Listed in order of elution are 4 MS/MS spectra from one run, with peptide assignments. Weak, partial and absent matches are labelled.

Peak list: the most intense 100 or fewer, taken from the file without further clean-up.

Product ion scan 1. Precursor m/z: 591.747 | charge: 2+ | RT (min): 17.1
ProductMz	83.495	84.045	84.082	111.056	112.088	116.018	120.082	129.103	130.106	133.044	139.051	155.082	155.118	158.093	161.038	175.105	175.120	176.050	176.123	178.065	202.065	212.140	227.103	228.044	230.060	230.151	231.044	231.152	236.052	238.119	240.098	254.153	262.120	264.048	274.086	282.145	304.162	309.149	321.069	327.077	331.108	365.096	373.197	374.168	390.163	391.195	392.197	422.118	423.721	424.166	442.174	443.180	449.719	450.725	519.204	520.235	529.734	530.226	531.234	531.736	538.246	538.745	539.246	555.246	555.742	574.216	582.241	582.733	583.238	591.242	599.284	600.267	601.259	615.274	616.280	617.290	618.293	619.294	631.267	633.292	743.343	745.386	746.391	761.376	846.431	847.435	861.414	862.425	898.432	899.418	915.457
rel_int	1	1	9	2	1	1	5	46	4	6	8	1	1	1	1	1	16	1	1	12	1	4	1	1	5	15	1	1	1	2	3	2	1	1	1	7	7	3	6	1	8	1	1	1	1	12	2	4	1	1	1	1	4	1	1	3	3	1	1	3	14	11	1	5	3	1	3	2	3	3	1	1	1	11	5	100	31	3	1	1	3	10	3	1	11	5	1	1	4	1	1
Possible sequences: unknown

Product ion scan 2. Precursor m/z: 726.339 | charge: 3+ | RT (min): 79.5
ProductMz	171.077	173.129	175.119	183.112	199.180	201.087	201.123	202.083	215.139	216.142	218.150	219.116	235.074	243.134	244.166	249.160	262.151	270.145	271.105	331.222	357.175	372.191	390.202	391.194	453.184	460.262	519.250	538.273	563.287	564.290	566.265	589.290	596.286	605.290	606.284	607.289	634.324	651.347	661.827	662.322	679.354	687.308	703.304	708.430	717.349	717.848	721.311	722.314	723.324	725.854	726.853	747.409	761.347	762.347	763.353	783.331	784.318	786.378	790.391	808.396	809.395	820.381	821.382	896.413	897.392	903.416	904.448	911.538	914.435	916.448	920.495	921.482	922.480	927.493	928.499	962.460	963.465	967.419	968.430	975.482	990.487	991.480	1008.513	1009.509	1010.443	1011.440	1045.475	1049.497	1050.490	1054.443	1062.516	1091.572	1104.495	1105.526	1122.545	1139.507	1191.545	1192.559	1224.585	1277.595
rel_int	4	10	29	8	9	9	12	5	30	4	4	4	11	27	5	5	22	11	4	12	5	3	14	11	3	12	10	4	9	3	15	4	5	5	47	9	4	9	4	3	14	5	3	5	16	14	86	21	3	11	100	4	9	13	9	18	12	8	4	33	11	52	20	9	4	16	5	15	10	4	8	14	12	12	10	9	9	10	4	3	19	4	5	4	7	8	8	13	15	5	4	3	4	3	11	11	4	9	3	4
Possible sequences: {"GSGNHLLELSNSM[Oxidation]VDSQESR at M+1": "confident"}
Cleavages seen: 16 of 19 | Taxon: Mus musculus
Annotation:
- 721.311: y6
- 820.381: y7
- 606.284: y5
- 808.396: b8
- 215.139: internal-LE-28
- 175.119: y1
- 243.134: internal-LE
- 262.151: y2
- 722.314: y6 isotope
- 821.382: y7 isotope
- 903.416: y8-64
- 566.265: b6
- 921.482: b9
- 679.354: b7
- 922.480: b9 isotope
- 201.123: internal-LS
- 235.074: internal-SM[Oxidation]
- 809.395: b8 isotope
- 1122.545: b11
- 391.194: y3
- 173.129: internal-LS-28
- 967.419: y8
- 519.250: y4
- 1192.559: b12-17
- 607.289: y5 isotope
- 183.112: internal-LS-18
- 202.083: b3
- 605.290: b12^2+
- 904.448: b9-17
- 1054.443: y9
- 596.286: b12-18^2+
- 1008.513: b10
- 1009.509: b10 isotope
- 216.142: internal-LE-28 isotope
- 1104.495: y10-64
- 968.430: y8 isotope
- 538.273: a6
- 790.391: b8-18
- 703.304: y6-18
- 453.184: b5
- 723.324: y6 2nd isotope
- 1105.526: b11-17

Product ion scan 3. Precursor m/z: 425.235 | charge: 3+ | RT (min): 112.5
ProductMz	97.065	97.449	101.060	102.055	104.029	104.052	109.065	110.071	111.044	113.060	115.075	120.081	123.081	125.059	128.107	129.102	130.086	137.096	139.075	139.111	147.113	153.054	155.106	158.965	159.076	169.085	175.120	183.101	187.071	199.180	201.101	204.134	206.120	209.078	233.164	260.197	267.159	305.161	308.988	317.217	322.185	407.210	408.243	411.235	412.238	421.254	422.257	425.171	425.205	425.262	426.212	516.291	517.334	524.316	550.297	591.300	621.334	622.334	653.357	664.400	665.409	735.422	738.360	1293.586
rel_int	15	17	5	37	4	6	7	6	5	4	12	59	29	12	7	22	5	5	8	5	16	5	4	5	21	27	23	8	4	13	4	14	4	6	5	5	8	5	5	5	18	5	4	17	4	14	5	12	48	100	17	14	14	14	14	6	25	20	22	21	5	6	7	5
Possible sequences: {"[Delta:H(2)C(2)]-IRDLEAEVFR": "likely"}
Annotation:
- 120.081: imm(F)
- 102.055: imm(E)
- 621.334: y5
- 175.120: y1
- 653.357: b5
- 622.334: y5 isotope
- 322.185: y2
- 411.235: b3
- 550.297: y4
- 421.254: y3
- 524.316: b4
- 305.161: y2-17
- 422.257: y3 isotope
- 412.238: b3 isotope
- 206.120: b3^2+

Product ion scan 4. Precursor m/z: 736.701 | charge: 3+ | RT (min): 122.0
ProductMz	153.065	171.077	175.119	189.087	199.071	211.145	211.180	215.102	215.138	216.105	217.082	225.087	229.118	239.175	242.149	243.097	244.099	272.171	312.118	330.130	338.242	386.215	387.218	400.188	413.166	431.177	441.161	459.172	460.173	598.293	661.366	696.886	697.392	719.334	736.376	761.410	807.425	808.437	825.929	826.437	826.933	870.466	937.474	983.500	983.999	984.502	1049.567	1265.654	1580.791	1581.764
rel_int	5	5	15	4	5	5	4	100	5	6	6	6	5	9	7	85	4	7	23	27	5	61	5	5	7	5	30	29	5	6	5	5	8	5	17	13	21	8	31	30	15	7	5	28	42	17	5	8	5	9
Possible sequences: {"[Delta:H(2)C(2)]-SESEVEEAAAIIAQRPDNPR": "probable"}
Cleavages seen: 11 of 19 | Taxon: Mus musculus
Annotation:
- 215.102: a2
- 243.097: b2
- 386.215: y3
- 983.999: y18^2+ isotope
- 825.929: y15^2+
- 441.161: b4-18
- 826.437: y15^2+ isotope
- 459.172: b4
- 983.500: y18^2+
- 330.130: b3
- 312.118: b3-18
- 984.502: y18^2+ 2nd isotope
- 826.933: y15^2+ 2nd isotope
- 175.119: y1
- 761.410: y14^2+
- 697.392: y13^2+ isotope
- 272.171: y2
- 225.087: b2-18
- 217.082: internal-ES
- 598.293: y5
- 216.105: a2 isotope
- 387.218: y3 isotope
- 661.366: y12^2+
- 229.118: internal-EV
- 696.886: y13^2+
- 199.071: internal-ES-18
- 431.177: a4
- 460.173: b4 isotope
- 244.099: b2 isotope
- 189.087: internal-ES-28

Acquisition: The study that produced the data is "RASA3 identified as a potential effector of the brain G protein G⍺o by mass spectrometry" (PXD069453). organism=Mus musculus. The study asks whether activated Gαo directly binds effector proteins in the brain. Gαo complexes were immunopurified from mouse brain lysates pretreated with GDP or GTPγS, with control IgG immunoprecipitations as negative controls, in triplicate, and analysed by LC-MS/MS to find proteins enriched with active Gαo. Cleaved with trypsin. Spectra from Q Exactive Plus.